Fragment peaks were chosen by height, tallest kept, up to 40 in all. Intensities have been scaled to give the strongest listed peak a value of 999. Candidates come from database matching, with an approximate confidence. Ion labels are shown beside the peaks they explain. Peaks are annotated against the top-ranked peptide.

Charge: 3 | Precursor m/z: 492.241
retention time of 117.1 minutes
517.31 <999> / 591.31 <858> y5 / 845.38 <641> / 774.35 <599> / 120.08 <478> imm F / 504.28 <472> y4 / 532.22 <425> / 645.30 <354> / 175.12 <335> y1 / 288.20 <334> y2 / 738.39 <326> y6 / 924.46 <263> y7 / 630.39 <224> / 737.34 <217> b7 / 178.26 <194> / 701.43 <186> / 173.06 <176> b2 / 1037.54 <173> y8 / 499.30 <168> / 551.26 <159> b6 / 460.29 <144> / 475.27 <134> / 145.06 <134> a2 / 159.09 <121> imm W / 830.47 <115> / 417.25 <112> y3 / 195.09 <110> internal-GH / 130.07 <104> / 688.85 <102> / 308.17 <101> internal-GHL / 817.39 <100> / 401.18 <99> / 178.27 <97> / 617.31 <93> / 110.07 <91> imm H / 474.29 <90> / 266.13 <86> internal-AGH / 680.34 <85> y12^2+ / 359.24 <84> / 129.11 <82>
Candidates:
1. DGAGHLWFSSEIR [confident]
Formula: C66H95N19O20; Calculated mass: 1473.7001 Da; Share of listed intensity explained: 48%; Bonds covered: 10 of 12; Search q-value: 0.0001; Taxon: Rhizobium etli; Residues the ladder does not order: A3-H5

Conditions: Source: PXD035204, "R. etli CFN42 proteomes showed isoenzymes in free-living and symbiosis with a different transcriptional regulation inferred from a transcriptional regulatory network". The sample under study is from Rhizobium etli CFN 42. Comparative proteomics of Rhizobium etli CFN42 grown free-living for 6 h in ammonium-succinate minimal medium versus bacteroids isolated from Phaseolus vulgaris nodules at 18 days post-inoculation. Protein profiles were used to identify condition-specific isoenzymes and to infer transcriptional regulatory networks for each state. Enzyme: trypsin. Mass spectrometer: LTQ. Fragmentation method: HCD.